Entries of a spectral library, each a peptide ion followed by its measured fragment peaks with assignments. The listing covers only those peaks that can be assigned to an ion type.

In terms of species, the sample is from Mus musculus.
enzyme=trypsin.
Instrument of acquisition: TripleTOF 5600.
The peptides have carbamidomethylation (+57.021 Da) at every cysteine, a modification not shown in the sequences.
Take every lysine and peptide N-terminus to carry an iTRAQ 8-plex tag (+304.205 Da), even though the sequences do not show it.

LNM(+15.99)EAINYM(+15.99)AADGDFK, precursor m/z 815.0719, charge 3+
[1269.636, 57] [b8] [1106.573, 57] [b7] [1027.514, 22] [y7] [992.533, 11] [b6] [956.486, 22] [y6] [885.447, 29] [y5] [879.449, 100] [b5] [861.444, 9] [b5-H2O]
[808.425, 20] [b4] [791.394, 12] [b4-NH3] [770.421, 39] [y4] [679.372, 14] [b3] [615.371, 15] [b3-CH4SO] [598.378, 68] [y2] [532.337, 44] [b2] [451.313, 60] [y1]
[418.294, 60] [b1] [382.138, 11] [YM(+15.99)A internal] [278.112, 11] [NY internal] [250.116, 14] [NY-CO internal] [228.132, 10] [IN internal] [136.074, 73] [immonium Y]
Confidence: almost certain, 99%

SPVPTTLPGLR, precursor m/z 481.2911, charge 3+
[854.507, 45] [y8] [836.485, 11] [y8-H2O] [757.448, 17] [y7] [656.398, 8] [y6] [588.366, 17] [b3] [560.374, 10] [a3] [555.364, 8] [y5] [538.341, 4] [y5-NH3]
[489.293, 5] [b2] [471.286, 6] [b2-H2O] [442.277, 48] [y4] [425.250, 36] [y4-NH3] [392.241, 100] [b1] [364.248, 6] [a1] [328.197, 6] [y3-NH3] [305.209, 16] [whole tag]
[300.155, 10] [PTT internal] [282.145, 13] [PTT-H2O internal] [271.173, 6] [y2-NH3] [268.161, 10] [LPG internal] [199.108, 4] [PT internal] [181.097, 14] [PT-H2O internal] [175.116, 20] [y1] [158.091, 7] [y1-NH3]
[155.081, 15] [PG internal]
Confidence: almost certain, 99%